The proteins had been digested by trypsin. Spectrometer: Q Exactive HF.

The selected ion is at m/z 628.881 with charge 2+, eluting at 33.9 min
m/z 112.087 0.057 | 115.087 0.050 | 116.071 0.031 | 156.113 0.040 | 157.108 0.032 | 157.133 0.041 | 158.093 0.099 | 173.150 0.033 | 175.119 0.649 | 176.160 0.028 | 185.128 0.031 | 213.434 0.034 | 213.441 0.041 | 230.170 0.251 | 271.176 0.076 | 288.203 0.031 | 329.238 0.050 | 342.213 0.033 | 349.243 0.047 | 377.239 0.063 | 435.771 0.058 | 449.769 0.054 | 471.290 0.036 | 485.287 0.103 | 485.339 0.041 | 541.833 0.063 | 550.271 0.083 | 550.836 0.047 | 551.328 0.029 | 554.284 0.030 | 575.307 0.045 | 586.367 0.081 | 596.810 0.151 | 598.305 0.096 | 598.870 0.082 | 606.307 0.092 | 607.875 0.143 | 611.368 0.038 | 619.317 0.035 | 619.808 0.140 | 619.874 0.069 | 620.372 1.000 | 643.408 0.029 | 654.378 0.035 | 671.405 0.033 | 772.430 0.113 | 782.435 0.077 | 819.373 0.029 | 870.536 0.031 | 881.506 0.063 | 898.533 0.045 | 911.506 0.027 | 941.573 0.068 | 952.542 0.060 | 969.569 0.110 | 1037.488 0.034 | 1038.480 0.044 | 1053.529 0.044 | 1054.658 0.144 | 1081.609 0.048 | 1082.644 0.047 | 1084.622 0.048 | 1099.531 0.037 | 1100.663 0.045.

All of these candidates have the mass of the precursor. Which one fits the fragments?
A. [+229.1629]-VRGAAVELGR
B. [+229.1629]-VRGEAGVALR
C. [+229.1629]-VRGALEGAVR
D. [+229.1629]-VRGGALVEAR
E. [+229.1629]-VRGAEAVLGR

B: [+229.1629]-VRGEAGVALR. Number of matched b and y ions: 6 for A, 13 for B, 6 for C, 6 for D and 6 for E.

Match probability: 99%
Fragment ions: 175.119 = y1, 288.203 = y2, 586.367 = y6, 772.430 = y8, 329.238 = b1, 485.339 = b2, 671.405 = b4, 898.533 = b7, 449.769 = b7 2+, 969.569 = b8, 485.287 = b8 2+, 1082.644 = b9, 541.833 = b9 2+, 157.108 = y1-H2O, 158.093 = y1-NH3, 271.176 = y2-NH3, 342.213 = y3-NH3, 911.506 = y9-NH3, 654.378 = b4-NH3, 782.435 = b6-NH3, 881.506 = b7-NH3, 952.542 = b8-NH3, 643.408 = a4, 870.536 = a7, 941.573 = a8, 1054.658 = a9, 619.874 = precursor-H2O 2+, 620.372 = precursor-NH3 2+, 157.133 = int AL-CO, 185.128 = int AL, 112.087 = Imm-R-NH3, 230.170 = cleaved tag